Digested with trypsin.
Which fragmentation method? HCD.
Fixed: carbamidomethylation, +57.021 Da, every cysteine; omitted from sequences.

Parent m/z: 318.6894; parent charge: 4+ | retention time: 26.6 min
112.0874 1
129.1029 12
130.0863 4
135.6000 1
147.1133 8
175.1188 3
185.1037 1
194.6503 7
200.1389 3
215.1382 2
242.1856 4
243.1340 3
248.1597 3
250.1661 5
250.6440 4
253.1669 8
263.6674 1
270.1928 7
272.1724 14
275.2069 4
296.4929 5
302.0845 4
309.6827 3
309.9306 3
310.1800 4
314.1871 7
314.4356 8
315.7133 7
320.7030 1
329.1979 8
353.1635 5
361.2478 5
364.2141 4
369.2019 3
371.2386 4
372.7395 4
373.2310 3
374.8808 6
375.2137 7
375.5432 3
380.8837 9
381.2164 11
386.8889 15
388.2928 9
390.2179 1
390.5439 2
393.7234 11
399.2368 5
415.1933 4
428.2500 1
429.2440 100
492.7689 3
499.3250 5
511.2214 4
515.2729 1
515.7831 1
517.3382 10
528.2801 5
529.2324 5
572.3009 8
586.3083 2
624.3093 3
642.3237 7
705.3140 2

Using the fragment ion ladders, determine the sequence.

Charge 4+ and m/z 318.6894 put the neutral mass of the precursor at 1270.728 Da.

We read the y series from the C-terminus, starting from water plus a proton (19.018):
y1 147.1133: +128.0955 = K
y2 275.2069: +128.0936 = K
y3 388.2928: +113.0859 = L/I
y4 517.3382: +129.0454 = E
Spacing between the final y ion and MH+: 754.40 = an open gap

b ladder as read from the N-terminus, with a proton (1.007) as the base:
b2 270.1928: +269.1855 = a gap that may be L/I + R (this step gives no order)
b3 399.2368: +129.0440 = E
b4 528.2801: +129.0433 = E
b5 642.3237: +114.0436 = N

Across the two ladders, b 642.3237 to the complement of y 517.3382: 113.08 = L/I

Sequence with mass gaps: <269.1855>EENLELKK. Leu and Ile weigh the same, so both are written L.

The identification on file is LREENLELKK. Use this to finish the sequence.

- LR: calculated 269.185, observed 269.1855
Its calculated mass is 1270.725 Da, and the precursor gives 1270.728.

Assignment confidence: confident
Labelled peaks:
mz,ion
112.0874,R-NH3 immonium
129.1029,y(1)-H2O
130.0863,y(1)-NH3
135.6000,b(2)^2
147.1133,y(1)
194.6503,y(3)^2
250.1661,y(4)-H2O^2
253.1669,b(2)-NH3
270.1928,b(2)
275.2069,y(2)
314.1871,precursor-H2O^4
314.4356,precursor-NH3^4
315.7133,y(5)^2
369.2019,b(6)-H2O^2
371.2386,a(3)
372.7395,y(6)^2
386.8889,y(9)^3
388.2928,y(3)
399.2368,b(3)
415.1933,internal REE
428.2500,y(7)-H2O^2
492.7689,y(8)-H2O^2
499.3250,y(4)-H2O
517.3382,y(4)
528.2801,b(4)
624.3093,b(5)-H2O
642.3237,b(5)